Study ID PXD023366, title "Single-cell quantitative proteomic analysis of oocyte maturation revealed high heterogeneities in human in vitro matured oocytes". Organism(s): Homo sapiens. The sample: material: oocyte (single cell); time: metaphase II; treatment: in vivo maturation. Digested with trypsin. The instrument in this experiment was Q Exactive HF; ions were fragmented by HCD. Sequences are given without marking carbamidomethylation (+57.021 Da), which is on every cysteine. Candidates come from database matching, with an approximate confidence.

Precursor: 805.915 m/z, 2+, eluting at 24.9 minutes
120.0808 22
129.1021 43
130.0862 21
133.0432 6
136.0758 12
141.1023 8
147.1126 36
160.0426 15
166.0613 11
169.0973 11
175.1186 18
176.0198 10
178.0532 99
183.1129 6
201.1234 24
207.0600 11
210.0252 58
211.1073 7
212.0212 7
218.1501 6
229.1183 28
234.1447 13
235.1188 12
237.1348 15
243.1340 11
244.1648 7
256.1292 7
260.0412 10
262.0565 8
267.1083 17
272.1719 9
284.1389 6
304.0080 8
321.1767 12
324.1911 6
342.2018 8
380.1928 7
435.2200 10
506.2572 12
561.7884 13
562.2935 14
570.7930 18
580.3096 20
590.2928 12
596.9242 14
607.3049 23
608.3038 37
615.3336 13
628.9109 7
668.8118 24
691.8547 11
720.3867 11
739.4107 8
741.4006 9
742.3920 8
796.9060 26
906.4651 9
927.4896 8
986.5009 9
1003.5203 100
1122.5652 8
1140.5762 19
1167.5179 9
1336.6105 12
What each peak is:
147.1126 → y1 +K
234.1447 → y2 +S
321.1767 → y3 +S
435.2200 → y4 +N
506.2572 → y5 +A
607.3049 → y6 +T
720.3867 → y7 +I
906.4651 → y8 +W
1003.5203 → y9 +P
1140.5762 → y10 +H
570.7930 → y10++
691.8547 → y12++ +LE
229.1183 → b2 +EV
342.2018 → b3 +L
608.3038 → b5 +EH
129.1021 → y1-H2O
130.0862 → y1-NH3
1122.5652 → y10-H2O
561.7884 → y10-H2O++
211.1073 → b2-H2O
324.1911 → b3-H2O
590.2928 → b5-H2O
986.5009 → b8-H2O
201.1234 → a2
580.3096 → a5
796.9060 → precursor-H2O++
235.1188 → internal HP
243.1340 → internal LE
267.1083 → internal EH
284.1389 → internal PW
380.1928 → internal LEH
562.2935 → y10-H2O++ 13C
Leading candidate: EVLEHPWITANSSK
Match probability: 99%
Mods: none
Formula: C72H111N19O23
Explained intensity: 56%
Bonds covered: 12 of 13
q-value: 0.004
Source protein: Aurora kinase A (AURKA, O14965)
Taxon: Homo sapiens
Observed mass: 1609.815 Da
Order not fixed by the main ion series: E1-V2